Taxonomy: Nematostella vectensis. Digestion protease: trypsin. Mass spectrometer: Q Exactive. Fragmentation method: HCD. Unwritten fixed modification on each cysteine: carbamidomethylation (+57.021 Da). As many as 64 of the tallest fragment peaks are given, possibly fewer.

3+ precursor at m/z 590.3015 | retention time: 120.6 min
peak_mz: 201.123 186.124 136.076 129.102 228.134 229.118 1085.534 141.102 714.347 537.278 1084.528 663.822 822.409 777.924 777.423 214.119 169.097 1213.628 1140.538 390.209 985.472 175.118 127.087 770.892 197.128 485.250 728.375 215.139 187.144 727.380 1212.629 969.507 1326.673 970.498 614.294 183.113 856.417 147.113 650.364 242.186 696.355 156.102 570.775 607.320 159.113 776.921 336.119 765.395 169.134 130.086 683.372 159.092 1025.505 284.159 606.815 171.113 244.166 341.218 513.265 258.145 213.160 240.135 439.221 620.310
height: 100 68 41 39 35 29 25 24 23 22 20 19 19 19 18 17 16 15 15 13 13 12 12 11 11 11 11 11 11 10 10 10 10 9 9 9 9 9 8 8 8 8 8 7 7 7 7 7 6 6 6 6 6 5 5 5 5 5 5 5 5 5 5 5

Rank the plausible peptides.
- DILTSVDDTIKEYEK - very high

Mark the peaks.
| m/z | ion |
|---|---|
| 129.10 | y(1)-H2O+ |
| 130.09 | y(1)-NH3+ |
| 136.08 | Imm-Y |
| 147.11 | y(1)+ |
| 201.12 | a(2)+ |
| 229.12 | b(2)+ |
| 258.15 | y(2)-H2O+ |
| 439.22 | y(3)+ |
| 513.27 | y(8)++ |
| 570.78 | y(9)++ |
| 620.31 | y(10)++ |
| 663.82 | y(11)++ |
| 696.36 | y(5)+ |
| 714.35 | y(12)++ |
| 770.89 | y(13)++ |
| 1025.51 | y(8)+ |
| 1140.54 | y(9)+ |

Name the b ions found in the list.
b2.

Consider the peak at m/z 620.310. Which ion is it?
m/z 620.310 is due to y(10)++, that is, the last 10 residues (VDDTIKEYEK), charge 2+.

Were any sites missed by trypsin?
The chain stayed uncut after K11, which makes 1.

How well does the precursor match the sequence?
theoretical_mz=590.2999; error=+2.7 ppm.